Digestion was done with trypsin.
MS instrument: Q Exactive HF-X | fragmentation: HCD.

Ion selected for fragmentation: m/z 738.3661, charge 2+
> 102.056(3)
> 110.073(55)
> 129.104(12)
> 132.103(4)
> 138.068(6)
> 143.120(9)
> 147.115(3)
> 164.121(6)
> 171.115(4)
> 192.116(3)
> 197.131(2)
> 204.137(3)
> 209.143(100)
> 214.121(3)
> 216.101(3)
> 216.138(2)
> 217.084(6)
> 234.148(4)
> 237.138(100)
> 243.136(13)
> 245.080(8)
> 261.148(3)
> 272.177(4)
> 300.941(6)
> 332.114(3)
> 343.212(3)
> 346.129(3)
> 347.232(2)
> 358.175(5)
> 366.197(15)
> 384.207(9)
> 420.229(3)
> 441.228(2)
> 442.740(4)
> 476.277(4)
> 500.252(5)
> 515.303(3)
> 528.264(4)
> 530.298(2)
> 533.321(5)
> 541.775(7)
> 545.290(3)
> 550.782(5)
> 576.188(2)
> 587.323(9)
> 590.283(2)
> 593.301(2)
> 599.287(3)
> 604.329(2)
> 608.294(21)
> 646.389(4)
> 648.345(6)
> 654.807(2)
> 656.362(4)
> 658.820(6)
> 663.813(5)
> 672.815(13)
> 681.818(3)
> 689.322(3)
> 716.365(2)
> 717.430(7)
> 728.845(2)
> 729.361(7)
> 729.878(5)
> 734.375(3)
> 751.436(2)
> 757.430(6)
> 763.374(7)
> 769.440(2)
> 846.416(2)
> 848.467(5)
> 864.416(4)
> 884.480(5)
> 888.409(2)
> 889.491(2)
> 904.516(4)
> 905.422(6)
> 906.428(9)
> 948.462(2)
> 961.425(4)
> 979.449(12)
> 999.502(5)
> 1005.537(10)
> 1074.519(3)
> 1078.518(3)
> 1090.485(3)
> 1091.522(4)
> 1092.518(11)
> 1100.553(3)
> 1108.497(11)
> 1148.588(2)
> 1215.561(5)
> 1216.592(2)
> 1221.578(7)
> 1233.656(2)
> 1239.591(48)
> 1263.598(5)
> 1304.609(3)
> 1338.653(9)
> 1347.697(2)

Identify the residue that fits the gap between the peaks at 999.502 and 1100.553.
They sit 101.051 apart, and that matches threonine (T) (residue mass 101.048).

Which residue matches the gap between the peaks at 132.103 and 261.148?
The two peaks differ by 129.045; this matches glutamate (E), residue mass 129.043.

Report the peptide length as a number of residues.
It contains 13 residues.

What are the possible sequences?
{"HVFGSKLDDTDEL": 0.99}

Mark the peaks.
102.056 -> imm(E), 110.073 -> imm(H), 132.103 -> y1, 209.143 -> a2, 216.138 -> internal SK, 217.084 -> internal DT, 237.138 -> b2, 243.136 -> y2-H2O, 245.080 -> internal DE, 261.148 -> y2, 332.114 -> internal DDT, 346.129 -> internal TDE, 366.197 -> b3-H2O, 384.207 -> b3, 420.229 -> internal FGSK, 441.228 -> b4, 442.740 -> b8^2+, 500.252 -> b9^2+, 528.264 -> b5, 541.775 -> b10-H2O^2+, 550.782 -> b10^2+, 599.287 -> b11-H2O^2+, 608.294 -> b11^2+, 656.362 -> b6, 663.813 -> b12-H2O^2+, 672.815 -> b12^2+, 729.361 -> prec-H2O^2+, 751.436 -> b7-H2O, 769.440 -> b7, 884.480 -> b8, 948.462 -> y8, 999.502 -> b9, 1074.519 -> y10-H2O, 1092.518 -> y10, 1100.553 -> b10, 1215.561 -> b11, 1221.578 -> y11-H2O, 1239.591 -> y11, 1338.653 -> y12
Further peaks fit a co-eluting peptide: KNDITFGIGPAGTGK (2+), giving 147.115 -> y1, 204.137 -> y2, 358.175 -> b3, 530.298 -> y6, 587.323 -> y7, 757.430 -> y9, 889.491 -> b8, 1233.656 -> y13, 1347.697 -> y14